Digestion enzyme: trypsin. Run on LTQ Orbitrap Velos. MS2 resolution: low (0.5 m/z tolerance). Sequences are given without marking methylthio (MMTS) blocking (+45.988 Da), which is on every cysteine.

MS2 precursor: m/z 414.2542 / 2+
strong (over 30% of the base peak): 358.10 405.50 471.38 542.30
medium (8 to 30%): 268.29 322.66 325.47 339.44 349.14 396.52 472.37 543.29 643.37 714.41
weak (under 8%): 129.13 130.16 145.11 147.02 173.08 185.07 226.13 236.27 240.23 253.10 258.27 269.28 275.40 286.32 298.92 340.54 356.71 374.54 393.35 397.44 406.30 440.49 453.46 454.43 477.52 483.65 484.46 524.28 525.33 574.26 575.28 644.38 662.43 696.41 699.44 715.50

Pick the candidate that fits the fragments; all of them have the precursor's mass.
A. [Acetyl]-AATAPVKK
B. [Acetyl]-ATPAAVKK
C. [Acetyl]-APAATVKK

A. b and y ions matched to peaks: 14 for A, 7 for B and 6 for C.

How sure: 0.99
Peak labels:
* 405.50 = prec-H2O^2
* 358.10 = y7^2
* 471.38 = y4
* 542.30 = y5
* 643.37 = y6
* 322.66 = y6^2
* 472.37 = y4 iso1
* 543.29 = y5 iso1
* 714.41 = y7
* 644.38 = y6 iso1
* 185.07 = b2
* 715.50 = y7 iso1
* 147.02 = y1